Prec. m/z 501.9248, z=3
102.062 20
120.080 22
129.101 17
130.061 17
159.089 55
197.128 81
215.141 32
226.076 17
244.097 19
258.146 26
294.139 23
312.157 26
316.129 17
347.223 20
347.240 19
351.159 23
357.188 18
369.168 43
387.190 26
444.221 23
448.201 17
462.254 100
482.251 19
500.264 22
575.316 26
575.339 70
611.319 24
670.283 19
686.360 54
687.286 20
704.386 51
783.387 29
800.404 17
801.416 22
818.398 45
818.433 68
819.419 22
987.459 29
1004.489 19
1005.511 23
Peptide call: EISGLWNELDSLK [confident, 99%]
Bonds covered: 7 of 12
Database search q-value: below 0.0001
Protein match: Kinectin (KTN1, Q86UP2)
Organism: Homo sapiens
Precursor neutral mass: 1502.753 Da
Order not shown by the fragments: E1-G4, S11-K13
Peaks accounted for:
mz,ion
129.101,y1-H2O
159.089,immonium W
215.141,a2
258.146,internal ISG
312.157,b3-H2O
347.223,y3
387.190,b4
444.221,internal SGLW
462.254,y4
500.264,b5
575.339,y5
686.360,b6
704.386,y6
800.404,b7
818.433,y7
987.459,y8-NH3
1004.489,y8

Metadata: Origin (species): Homo sapiens. The sample: strain: 201B7 induced pluripotent stem cell line (passage 32); material: cell lysate tryptic digest. Digested with trypsin. The data come from TripleTOF 5600.